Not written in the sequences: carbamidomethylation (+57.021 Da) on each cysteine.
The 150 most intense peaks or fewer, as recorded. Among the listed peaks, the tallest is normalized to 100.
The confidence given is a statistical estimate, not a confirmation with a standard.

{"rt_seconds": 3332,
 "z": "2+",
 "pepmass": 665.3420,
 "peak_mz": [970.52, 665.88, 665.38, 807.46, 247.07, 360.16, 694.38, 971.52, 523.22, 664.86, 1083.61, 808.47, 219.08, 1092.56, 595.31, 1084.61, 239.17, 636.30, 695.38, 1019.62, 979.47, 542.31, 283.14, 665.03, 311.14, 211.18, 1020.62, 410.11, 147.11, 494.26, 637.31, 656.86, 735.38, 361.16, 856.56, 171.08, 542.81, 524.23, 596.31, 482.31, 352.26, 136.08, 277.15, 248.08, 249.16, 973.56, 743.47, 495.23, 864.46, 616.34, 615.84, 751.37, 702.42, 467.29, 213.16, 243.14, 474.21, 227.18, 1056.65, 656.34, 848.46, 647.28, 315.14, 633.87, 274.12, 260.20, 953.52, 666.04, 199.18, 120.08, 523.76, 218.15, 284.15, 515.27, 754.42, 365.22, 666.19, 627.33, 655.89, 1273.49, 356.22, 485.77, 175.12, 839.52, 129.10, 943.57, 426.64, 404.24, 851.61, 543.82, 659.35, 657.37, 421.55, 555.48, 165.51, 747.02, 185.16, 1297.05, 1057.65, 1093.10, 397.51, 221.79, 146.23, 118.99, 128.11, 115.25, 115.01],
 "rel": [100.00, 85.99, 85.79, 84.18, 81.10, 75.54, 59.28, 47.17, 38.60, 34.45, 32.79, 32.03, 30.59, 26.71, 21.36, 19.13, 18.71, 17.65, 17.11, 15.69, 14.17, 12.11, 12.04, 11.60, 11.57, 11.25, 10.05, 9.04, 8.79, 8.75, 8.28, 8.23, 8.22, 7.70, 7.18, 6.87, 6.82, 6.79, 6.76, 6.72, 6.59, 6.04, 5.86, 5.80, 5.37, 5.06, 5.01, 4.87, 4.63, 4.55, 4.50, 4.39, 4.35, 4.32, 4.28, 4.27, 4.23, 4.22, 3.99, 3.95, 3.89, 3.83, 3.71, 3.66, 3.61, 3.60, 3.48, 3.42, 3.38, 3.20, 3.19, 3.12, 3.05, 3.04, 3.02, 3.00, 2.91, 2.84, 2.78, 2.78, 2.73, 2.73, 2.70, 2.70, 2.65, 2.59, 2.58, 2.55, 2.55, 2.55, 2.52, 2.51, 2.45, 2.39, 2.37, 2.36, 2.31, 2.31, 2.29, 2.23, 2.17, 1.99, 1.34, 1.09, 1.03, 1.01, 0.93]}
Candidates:
- DMLYIVTEFAK, 0.99
Calculated mass: 1328.6686 Da; Error: +0.6 ppm; Order not shown by the fragments: D1-M2
Interpreted peaks: 147.11 is y1 | 218.15 is y2 | 365.22 is y3 | 494.26 is y4 | 595.31 is y5 | 694.38 is y6 | 807.46 is y7 | 404.24 is y7 2+ | 970.52 is y8 | 485.77 is y8 2+ | 1083.61 is y9 | 542.31 is y9 2+ | 247.07 is b2 | 360.16 is b3 | 523.22 is b4 | 636.30 is b5 | 735.38 is b6 | 129.10 is y1-H2O | 219.08 is a2 | 495.23 is a4 | 656.34 is precursor-H2O 2+ | 185.16 is int IV-CO | 213.16 is int IV | 249.16 is int LY-CO | 277.15 is int LY | 120.08 is imm(F) | 136.08 is imm(Y) | 248.08 is b2 isotope | 361.16 is b3 isotope | 524.23 is b4 isotope | 542.81 is y9 2+ isotope | 596.31 is y5 isotope | 637.31 is b5 isotope | 695.38 is y6 isotope | 808.47 is y7 isotope | 971.52 is y8 isotope | 1084.61 is y9 isotope

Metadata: Peptide fragmentation: HCD. The peptides are synthetic standards.